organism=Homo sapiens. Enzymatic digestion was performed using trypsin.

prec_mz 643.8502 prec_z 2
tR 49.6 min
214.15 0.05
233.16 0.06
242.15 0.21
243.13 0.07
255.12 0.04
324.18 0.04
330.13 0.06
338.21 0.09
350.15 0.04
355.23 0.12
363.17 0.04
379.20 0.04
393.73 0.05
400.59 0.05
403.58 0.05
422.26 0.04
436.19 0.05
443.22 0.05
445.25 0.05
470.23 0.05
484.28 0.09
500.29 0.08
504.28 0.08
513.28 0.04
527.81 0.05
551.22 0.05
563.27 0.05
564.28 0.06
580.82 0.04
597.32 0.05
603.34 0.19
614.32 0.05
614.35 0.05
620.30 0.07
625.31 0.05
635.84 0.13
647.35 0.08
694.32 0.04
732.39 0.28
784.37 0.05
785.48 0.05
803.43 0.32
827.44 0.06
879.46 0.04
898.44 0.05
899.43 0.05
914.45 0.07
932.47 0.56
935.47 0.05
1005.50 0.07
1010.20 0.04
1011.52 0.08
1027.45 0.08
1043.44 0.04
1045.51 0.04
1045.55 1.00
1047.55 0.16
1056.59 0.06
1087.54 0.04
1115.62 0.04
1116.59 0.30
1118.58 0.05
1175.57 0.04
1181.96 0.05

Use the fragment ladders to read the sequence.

The precursor, m/z 643.8502 with charge state 2+, has neutral mass 1285.686 Da.

y series, C-terminal residue first, counted from water plus a proton (19.018):
y ion 504.28: +485.26 = an unassigned stretch
y ion 603.34: +99.06 = V
y ion 732.39: +129.05 = E
y ion 803.43: +71.04 = A
y ion 932.47: +129.04 = E
y ion 1045.55: +113.08 = L/I
y ion 1116.59: +71.04 = A
What remains between the final y ion and the whole peptide (MH+)? 170.10 = L/I with the terminal +57.02

We read the b series from the N-terminus, starting from a proton (1.007):
b2 242.15: +241.14 = a gap, perhaps L/I + Q
b4 484.28: +242.13 = a gap, perhaps E + L/I, or K + N

From these steps alone: (cam)-LALEAEV[gap 485.26]. I and L are not distinguished.

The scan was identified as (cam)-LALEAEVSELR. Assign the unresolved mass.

485.26 Da is SELR, whose residues add up to 485.260.
Calculated mass 1285.688 Da; observed 1285.686 Da.

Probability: 90%
Annotation: 214.15 [a2], 242.15 [b2], 330.13 [int. EAE], 484.28 [b4], 504.28 [y4], 603.34 [y5], 732.39 [y6], 803.43 [y7], 914.45 [y8-18], 932.47 [y8], 1045.55 [y9], 1116.59 [y10]